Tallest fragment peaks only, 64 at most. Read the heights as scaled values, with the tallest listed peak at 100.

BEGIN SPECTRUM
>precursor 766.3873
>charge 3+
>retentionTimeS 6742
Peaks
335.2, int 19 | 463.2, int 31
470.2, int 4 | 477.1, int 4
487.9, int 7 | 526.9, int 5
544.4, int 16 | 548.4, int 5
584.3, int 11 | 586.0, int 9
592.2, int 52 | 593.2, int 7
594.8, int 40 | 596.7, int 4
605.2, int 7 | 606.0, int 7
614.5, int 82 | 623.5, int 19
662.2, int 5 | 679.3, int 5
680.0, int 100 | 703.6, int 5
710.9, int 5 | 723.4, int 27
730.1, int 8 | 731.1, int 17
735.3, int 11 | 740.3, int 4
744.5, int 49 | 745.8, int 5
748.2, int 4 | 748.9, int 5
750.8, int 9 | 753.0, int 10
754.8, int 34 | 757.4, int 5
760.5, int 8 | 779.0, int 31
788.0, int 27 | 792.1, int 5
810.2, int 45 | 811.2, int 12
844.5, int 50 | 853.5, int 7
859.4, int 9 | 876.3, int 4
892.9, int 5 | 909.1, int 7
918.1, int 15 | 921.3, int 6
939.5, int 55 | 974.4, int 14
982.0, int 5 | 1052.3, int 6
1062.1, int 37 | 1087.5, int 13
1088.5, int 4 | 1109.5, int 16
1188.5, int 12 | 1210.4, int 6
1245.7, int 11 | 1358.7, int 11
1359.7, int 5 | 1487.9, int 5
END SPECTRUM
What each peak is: 335.2 (y2); 463.2 (y3); 470.2 (y7^2); 526.9 (y8^2); 544.4 (b7^2); 584.3 (b3); 586.0 (b8-H2O^2); 592.2 (y4); 593.2 (y4 M+1); 594.8 (b8^2); 596.7 (y10-H2O^2); 614.5 (b9-H2O^2); 623.5 (b9^2); 662.2 (y11^2); 680.0 (b10^2); 710.9 (y12-H2O^2); 723.4 (y5); 735.3 (b11-H2O^2); 744.5 (b11^2); 760.5 (parent-H2O^3); 779.0 (b12-H2O^2); 788.0 (b12^2); 810.2 (y6); 811.2 (y6 M+1); 844.5 (b13-H2O^2); 853.5 (b13^2); 859.4 (b5); 909.1 (b14-H2O^2); 918.1 (b14^2); 939.5 (y7); 974.4 (b6); 982.0 (b15^2); 1052.3 (y8); 1062.1 (b16^2); 1087.5 (b7); 1088.5 (b7 M+1); 1109.5 (y9); 1188.5 (b8); 1210.4 (y10); 1245.7 (b9); 1358.7 (b10); 1359.7 (b10 M+1); 1487.9 (b11)
Best candidate: [TMT6plex]-LLQFQDLTGIESMEQC[Carbamidomethyl]R - near certain
PTMs: a TMT 6/10/11-plex tag on the N-terminus and carbamidomethylation on C16 | Calculated mass: 2296.1394 Da | Share of listed intensity explained: 85% | Backbone bonds with an ion: 13 of 16 | Protein match: FAS-associated factor 2 (Faf2, Q3TDN2) | Residues: 17-33 | Neutral mass: 2296.140 Da

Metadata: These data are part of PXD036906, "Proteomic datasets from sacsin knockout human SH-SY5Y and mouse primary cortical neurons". Origin (species): Mus musculus. Digestion protease: trypsin. For these spectra the fragmentation method was CID. MS2 resolution: low (0.5 m/z tolerance).